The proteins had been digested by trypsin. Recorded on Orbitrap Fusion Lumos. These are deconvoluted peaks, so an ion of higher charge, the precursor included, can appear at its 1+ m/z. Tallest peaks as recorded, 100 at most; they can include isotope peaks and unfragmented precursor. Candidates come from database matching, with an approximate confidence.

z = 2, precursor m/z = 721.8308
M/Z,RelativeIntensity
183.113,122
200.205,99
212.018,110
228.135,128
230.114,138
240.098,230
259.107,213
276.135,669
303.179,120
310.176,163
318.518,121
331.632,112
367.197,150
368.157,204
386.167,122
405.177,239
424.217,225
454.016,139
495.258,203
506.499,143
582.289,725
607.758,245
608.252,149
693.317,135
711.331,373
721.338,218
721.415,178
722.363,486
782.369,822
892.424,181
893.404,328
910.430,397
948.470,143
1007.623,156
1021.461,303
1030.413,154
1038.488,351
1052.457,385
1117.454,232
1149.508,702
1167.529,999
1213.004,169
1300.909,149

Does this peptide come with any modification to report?
No, none.

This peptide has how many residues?
A total of 13 residues.

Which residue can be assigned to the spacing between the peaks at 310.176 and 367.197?
The gap comes to 57.021. The residue that fits is glycine (G), residue mass 57.021.

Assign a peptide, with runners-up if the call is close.
FQEQQAESAGGYK (99%)

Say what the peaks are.
mz,ion
1167.53,y11
782.37,y8
582.29,y6
276.14,b2
910.43,y9
711.33,y7
1038.49,y10
893.40,y9-NH3
1021.46,y10-NH3
405.18,b3
424.22,y4
259.11,b2-NH3
368.16,internal QEQ-H2O
495.26,y5
892.42,y9-H2O
310.18,y2
367.20,y3
693.32,y7-H2O
386.17,internal QEQ

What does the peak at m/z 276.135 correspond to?
The m/z 276.135 peak is b2, meaning the first 2 residues (FQ), charge 1+.

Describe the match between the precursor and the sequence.
Expected m/z 721.8310; deviation -0.2 ppm.

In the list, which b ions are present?
b2 and b3.